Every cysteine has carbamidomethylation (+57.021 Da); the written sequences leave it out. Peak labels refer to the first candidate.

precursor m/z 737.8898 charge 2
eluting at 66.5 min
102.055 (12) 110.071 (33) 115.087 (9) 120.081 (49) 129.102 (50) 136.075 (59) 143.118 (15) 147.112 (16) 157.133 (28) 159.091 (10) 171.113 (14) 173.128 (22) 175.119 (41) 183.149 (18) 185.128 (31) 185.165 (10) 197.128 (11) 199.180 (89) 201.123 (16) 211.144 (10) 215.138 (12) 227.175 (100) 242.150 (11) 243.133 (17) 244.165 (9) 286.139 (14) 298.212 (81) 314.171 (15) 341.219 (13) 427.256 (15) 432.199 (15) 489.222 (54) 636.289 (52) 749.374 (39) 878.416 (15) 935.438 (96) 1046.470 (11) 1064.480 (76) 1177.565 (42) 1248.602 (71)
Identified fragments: 175.12 y1 | 432.20 y3 | 489.22 y4 | 636.29 y5 | 749.37 y6 | 878.42 y7 | 935.44 y8 | 1064.48 y9 | 1177.57 y10 | 1248.60 y11 | 227.18 b2 | 298.21 b3 | 1046.47 y9-H2O | 199.18 a2 | 157.13 internal LA-CO | 185.13 internal LA | 215.14 internal LE-CO | 243.13 internal LE | 314.17 internal ALE | 427.26 internal LALE | 102.06 imm E | 120.08 imm F
Leading candidate: ILALEGEIFGPCR
Match confidence: near certain
Calculated monoisotopic mass: 1473.7650 Da
Precursor mass error: +0.0 ppm
Explained intensity: 74%
Bonds covered: 10 of 12

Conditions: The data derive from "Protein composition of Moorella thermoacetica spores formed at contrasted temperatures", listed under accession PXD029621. The sample was prepared from Moorella thermoacetica ATCC 39073. Recorded for this sample: strain: ATCC 39073; material: spores; treatment: sporulation at 55 °C; medium: meat liver agar; extract: total spore protein extract. Digestion was done with trypsin. MS instrument: Exactive Plus | fragmentation: HCD.